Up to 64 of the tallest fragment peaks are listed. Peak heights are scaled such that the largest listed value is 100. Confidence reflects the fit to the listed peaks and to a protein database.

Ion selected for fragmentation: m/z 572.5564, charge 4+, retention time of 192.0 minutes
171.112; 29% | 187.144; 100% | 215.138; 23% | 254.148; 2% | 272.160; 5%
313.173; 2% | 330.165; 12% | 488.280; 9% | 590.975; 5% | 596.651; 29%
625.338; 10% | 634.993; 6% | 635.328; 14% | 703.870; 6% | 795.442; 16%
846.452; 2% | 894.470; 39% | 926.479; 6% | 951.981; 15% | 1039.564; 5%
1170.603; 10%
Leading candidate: AVTLDPNGLHVMLMGLHNQVK
Confidence in the match: firm
Elemental formula: C100H167N29O28S2 | Monoisotopic mass: 2286.1977 Da | Precursor error: -0.5 ppm | Share of listed intensity explained: 94% | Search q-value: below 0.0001 | Species: Pseudomonas putida | Neutral mass: 2286.196 Da | Residues whose order the peaks leave open: A1-V2, P6-L9, H10-V11, G15-L16, N18-K21
Assigned peaks: y4 (488.280), y5 (625.338), y5(2+) (313.173), y7 (795.442), y8 (926.479), y9 (1039.564), y10 (1170.603), y12(2+) (703.870), y16(2+) (894.470), y16(3+) (596.651), y17(2+) (951.981), y17(3+) (634.993), b2 (171.112), b3 (272.160), b3-18 (254.148), int(TL-28) (187.144), int(TL) (215.138), int(TLD) (330.165)

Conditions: Sample origin: Pseudomonas putida KT2440. Recorded for this sample: strain: PaW85 (KT2440 isogenic); material: whole cells; genotype: rluA deletion; medium: M9 glucose + casamino acids; time: mid-log phase. Proteins were cut into peptides with trypsin. Acquisition was done on LTQ Orbitrap XL.